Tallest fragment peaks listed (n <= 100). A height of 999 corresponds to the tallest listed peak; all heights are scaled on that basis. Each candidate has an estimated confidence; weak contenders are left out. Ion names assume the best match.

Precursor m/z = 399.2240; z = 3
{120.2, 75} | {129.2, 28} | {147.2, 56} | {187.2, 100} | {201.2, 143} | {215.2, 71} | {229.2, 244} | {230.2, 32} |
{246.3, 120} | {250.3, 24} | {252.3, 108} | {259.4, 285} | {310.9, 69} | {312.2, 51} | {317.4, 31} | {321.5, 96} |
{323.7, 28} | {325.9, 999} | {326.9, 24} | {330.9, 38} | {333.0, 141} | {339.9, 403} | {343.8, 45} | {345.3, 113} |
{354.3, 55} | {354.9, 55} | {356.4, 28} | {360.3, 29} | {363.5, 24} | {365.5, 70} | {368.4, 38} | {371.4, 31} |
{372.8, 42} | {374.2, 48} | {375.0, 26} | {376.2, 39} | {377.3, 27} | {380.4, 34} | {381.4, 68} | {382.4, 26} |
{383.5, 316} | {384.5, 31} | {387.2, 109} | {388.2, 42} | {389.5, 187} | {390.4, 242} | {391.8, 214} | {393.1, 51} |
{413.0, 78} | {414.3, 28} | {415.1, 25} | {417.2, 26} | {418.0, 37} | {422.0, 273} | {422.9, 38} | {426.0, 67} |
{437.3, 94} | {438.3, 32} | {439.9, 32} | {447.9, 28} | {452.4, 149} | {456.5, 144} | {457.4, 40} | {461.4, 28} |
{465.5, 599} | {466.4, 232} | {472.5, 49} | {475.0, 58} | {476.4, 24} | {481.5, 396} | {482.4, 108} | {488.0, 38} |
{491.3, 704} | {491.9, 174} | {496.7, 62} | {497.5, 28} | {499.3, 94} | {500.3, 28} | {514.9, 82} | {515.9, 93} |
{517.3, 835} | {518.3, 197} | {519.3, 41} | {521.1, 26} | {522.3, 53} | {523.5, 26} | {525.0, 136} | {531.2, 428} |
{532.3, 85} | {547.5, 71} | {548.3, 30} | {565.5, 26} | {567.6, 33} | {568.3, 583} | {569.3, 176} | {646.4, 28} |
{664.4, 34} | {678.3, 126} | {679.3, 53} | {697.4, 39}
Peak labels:
- a2, 187.2
- b2, 215.2
- y4++, 259.4
- b6++, 339.9
- y8++, 491.3
- y4-H2O, 499.3
- y4, 517.3
- y4 M+1, 518.3
- y5, 646.4
Candidates:
#1 TLFTSEEKLK: very high, 98%
Precursor error: +0.5 ppm
Observed mass: 1194.650 Da
Stretches of unproven order: T1-L2, F3-S5, E7-K10

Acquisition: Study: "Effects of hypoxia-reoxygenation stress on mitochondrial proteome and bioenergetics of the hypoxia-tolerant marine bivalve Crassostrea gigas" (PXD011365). Taxonomy: Magallana gigas. Conditions of this sample: material: gill mitochondria; extract: phosphoprotein-enriched mitochondrial proteins. Enzyme: trypsin. MS2 resolution: low (0.5 m/z tolerance).